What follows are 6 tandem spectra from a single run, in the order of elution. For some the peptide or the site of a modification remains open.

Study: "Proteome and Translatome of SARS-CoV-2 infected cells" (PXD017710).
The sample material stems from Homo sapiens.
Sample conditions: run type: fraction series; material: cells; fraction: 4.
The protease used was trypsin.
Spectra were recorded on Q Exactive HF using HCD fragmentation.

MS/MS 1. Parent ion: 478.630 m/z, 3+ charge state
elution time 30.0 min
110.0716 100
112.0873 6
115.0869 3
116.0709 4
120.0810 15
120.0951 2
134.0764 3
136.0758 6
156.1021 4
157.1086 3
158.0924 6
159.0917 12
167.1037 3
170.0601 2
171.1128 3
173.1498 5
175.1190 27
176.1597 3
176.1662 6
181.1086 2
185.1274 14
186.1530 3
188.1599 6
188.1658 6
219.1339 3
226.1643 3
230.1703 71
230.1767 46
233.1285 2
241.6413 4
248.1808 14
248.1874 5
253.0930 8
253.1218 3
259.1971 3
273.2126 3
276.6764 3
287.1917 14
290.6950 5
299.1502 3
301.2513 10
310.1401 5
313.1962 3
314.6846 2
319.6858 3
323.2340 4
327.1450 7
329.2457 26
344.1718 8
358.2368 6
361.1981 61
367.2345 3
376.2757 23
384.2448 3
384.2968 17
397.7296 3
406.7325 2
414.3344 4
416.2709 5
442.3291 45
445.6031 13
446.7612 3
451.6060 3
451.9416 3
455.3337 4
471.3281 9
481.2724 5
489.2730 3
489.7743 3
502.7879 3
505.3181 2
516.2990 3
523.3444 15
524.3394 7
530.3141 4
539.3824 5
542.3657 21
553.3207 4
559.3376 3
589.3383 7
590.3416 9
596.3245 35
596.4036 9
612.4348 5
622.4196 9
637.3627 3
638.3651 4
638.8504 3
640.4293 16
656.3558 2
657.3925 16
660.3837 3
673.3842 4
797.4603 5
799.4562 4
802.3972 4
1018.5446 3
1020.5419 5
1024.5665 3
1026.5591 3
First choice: unidentified

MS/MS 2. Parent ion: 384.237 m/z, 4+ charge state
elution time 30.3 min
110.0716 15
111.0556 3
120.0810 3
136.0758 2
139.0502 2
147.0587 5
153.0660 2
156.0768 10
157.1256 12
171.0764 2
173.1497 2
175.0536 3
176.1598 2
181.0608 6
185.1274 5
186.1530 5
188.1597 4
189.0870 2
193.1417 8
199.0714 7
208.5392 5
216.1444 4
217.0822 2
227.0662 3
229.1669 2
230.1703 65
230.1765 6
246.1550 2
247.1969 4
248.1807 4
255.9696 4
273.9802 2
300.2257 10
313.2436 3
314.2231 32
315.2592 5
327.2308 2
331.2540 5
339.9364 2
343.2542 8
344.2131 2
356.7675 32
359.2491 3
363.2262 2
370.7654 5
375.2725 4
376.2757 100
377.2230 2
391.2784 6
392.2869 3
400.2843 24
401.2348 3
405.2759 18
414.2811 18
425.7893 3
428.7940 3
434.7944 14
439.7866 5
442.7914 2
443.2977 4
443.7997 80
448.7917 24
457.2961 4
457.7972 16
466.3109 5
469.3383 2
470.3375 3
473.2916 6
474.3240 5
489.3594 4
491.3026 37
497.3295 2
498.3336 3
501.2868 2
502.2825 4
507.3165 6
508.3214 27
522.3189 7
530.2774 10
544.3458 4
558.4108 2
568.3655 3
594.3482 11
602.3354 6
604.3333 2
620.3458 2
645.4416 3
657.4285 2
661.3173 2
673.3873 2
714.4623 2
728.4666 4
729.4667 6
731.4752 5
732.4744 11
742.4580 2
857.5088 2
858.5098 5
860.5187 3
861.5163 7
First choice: no reliable match

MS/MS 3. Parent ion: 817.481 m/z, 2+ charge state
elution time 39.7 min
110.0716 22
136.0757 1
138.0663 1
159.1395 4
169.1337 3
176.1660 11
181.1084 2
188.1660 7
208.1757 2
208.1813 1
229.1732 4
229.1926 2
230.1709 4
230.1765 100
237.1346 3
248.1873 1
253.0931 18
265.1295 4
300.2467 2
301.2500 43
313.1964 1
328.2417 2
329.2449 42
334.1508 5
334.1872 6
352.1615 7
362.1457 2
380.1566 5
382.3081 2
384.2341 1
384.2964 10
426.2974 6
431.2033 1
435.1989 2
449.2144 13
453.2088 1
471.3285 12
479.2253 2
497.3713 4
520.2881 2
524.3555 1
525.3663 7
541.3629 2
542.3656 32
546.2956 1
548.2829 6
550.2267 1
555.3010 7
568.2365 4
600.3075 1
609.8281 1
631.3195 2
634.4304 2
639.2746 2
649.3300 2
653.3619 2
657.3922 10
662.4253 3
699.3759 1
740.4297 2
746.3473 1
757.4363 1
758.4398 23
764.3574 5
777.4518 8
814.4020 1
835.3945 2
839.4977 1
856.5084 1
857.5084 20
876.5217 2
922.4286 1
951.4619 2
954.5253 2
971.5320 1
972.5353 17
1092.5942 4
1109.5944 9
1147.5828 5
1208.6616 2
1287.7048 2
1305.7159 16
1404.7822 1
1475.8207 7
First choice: none found

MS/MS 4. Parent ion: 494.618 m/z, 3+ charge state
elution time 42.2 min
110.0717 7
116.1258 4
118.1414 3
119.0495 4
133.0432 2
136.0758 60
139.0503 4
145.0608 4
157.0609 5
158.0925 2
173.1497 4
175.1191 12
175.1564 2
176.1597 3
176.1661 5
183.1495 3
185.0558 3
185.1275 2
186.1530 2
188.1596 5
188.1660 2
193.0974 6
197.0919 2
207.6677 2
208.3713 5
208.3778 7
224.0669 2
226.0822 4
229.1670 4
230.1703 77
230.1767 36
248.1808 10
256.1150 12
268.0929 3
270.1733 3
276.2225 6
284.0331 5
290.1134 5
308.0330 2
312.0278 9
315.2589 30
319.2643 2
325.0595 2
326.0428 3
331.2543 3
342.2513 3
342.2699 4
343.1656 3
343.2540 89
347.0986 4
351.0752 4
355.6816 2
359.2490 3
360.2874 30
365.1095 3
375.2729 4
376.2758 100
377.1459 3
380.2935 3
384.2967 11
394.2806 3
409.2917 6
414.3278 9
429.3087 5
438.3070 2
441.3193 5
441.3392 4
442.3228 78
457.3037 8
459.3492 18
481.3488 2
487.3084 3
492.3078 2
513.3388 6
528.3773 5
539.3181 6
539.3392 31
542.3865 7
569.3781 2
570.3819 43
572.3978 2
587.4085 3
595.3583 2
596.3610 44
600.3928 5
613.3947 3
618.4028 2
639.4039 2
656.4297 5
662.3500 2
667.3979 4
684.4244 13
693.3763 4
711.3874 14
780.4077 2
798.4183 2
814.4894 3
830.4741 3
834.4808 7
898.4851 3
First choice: unassigned

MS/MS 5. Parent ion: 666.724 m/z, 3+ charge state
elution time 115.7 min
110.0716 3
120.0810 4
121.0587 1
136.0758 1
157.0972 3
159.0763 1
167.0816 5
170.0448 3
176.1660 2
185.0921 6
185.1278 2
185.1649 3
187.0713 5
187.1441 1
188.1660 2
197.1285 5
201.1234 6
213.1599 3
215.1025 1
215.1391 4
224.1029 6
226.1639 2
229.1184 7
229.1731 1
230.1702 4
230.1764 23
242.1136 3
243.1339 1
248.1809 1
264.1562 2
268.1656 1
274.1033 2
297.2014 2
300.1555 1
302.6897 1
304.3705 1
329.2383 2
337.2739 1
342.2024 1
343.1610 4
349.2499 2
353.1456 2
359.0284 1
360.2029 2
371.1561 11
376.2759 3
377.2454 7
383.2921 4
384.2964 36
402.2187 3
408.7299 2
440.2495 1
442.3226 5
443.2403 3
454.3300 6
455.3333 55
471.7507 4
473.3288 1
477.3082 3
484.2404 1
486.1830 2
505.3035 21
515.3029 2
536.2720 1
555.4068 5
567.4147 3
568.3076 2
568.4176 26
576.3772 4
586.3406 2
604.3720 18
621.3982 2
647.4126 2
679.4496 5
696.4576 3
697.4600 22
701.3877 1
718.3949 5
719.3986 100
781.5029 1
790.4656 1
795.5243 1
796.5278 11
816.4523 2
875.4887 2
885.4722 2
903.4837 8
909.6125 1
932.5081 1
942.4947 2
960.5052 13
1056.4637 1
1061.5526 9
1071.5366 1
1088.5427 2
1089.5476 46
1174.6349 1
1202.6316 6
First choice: no reliable match

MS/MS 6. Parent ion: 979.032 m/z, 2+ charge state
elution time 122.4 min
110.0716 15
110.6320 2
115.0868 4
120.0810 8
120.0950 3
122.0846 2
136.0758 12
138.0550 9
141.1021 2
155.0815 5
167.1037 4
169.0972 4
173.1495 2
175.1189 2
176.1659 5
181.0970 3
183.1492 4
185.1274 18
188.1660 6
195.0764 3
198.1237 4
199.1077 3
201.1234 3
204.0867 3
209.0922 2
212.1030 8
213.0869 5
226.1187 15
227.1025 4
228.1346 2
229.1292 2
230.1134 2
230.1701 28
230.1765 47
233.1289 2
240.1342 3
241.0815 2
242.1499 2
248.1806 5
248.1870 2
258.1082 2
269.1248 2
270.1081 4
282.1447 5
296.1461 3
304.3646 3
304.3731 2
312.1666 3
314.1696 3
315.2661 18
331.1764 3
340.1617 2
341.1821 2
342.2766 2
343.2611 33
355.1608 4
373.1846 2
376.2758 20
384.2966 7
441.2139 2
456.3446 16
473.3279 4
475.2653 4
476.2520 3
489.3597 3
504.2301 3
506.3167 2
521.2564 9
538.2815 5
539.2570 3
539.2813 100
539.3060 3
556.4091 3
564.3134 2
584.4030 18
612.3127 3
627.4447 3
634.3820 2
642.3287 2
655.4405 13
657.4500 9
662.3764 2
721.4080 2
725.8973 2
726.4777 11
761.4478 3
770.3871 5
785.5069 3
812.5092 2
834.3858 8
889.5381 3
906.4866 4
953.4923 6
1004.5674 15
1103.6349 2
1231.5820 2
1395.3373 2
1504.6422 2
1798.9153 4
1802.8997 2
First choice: no reliable match